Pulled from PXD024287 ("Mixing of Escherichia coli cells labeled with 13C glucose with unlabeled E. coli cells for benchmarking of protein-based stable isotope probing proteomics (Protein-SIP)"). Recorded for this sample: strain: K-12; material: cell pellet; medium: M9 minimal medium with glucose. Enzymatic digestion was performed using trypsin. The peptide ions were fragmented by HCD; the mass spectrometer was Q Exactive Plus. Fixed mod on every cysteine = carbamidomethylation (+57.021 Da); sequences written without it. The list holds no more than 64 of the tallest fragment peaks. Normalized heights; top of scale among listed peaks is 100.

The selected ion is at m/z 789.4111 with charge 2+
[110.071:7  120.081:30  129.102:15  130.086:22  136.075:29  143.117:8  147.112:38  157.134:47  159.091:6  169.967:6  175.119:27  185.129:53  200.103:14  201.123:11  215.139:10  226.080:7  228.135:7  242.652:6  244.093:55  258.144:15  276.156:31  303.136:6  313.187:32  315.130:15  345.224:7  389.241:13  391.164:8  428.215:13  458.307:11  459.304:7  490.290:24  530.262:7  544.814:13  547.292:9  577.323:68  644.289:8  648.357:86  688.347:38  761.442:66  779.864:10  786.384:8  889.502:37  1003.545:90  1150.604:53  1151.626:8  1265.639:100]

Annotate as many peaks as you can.
147.112: y1, 276.156: y2, 389.241: y3, 490.290: y4, 577.323: y5, 648.357: y6, 761.442: y7, 889.502: y8, 1003.545: y9, 1150.604: y10, 1265.639: y11, 185.129: b2, 313.187: b3, 428.215: b4, 129.102: y1-18, 130.086: y1-17, 258.144: y2-18, 688.347: y12-18^2+, 157.134: a2, 200.103: int(AQ), 215.139: int(TL), 244.093: int(QD), 315.130: int(AQD), 391.164: int(QDF), 120.081: imm. F

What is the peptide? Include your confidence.
  LAQDFNQLASTLEK | confident, 99%

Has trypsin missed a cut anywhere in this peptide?
None were missed.

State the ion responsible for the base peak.
Ion y11 is the peak at m/z 1265.639: the last 11 residues (DFNQLASTLEK), charge 1+.

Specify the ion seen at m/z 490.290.
The annotation at m/z 490.290 is y4, which stands for the last 4 residues (TLEK), charge 1+.

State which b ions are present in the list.
b2, b3 and b4.